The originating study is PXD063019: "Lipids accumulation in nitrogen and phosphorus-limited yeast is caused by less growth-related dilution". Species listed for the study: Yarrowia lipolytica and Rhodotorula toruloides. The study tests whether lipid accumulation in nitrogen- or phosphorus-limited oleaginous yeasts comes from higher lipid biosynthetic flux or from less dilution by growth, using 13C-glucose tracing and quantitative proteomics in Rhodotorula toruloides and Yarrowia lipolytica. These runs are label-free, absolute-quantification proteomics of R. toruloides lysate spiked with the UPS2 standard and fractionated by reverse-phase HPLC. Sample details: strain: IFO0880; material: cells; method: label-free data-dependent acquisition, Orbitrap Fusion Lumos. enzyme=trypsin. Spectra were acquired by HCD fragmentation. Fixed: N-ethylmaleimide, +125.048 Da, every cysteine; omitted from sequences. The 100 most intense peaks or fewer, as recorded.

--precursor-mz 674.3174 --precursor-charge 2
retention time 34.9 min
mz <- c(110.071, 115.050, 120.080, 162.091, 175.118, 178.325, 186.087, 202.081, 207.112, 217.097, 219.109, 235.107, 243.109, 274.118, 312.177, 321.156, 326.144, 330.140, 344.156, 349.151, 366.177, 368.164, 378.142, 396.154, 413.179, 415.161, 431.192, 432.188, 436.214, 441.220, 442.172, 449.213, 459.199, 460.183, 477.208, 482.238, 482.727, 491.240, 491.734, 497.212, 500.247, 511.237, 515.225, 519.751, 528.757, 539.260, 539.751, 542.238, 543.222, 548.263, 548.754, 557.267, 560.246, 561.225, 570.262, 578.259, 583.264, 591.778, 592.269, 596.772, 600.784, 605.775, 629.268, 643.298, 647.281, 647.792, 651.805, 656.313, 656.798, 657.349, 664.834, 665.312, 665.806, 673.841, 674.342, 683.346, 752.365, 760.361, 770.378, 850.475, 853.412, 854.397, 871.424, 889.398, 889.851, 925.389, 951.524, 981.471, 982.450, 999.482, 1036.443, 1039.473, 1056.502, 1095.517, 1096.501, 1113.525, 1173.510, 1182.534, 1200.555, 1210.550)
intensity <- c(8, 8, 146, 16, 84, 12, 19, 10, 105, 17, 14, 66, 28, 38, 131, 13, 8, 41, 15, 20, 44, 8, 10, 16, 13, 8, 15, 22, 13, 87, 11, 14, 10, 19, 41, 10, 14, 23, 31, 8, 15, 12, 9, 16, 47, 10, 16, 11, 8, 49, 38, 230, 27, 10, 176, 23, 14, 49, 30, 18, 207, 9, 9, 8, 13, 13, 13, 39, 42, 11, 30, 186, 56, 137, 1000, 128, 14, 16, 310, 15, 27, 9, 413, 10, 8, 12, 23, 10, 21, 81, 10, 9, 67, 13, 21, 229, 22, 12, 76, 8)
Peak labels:
110.071,Imm-H
115.050,GG internal
120.080,Imm-F
175.118,y1
186.087,GQ internal
202.081,SGG internal
207.112,a2
217.097,b2-H2O
235.107,b2
243.109,GGQ internal
274.118,b3-H2O
312.177,y2
321.156,a4
330.140,SGGQ internal
344.156,GGQT internal
349.151,b4
378.142,EEH-H2O internal
396.154,EEH internal
436.214,y7 2+
441.220,y3
449.213,a5
459.199,b5-H2O
460.183,b5-NH3
477.208,b5
491.240,y8-H2O 2+
491.734,y8-NH3 2+
500.247,y8 2+
519.751,y9-H2O 2+
528.757,y9 2+
548.263,y10-H2O 2+
548.754,y10-NH3 2+
557.267,y10 2+
560.246,b6-H2O
561.225,b6-NH3
570.262,y4
578.259,b6
591.778,y11-H2O 2+
592.269,y11-NH3 2+
600.784,y11 2+
647.281,b7-H2O
665.312,parent-H2O 2+
665.806,parent-NH3 2+
683.346,y5
752.365,y6-H2O
760.361,b8-H2O
770.378,y6
853.412,y7-H2O
854.397,y7-NH3
871.424,y7
889.398,b9-H2O
981.471,y8-H2O
982.450,y8-NH3
999.482,y8
1039.473,y9-NH3
1056.502,y9
1095.517,y10-H2O
1096.501,y10-NH3
1113.525,y10
1173.510,b11
1200.555,y11
Possible identities:
  FSGGQTSIEEHR | 99%
Modified residues: none
Formula: C56H86N18O21
Theoretical neutral mass: 1346.6215 Da
Error: -0.9 ppm
Matched intensity: 68%
Bonds covered: 11 of 11
Precursor neutral mass: 1346.620 Da
Cleavage: one end was not made by the enzyme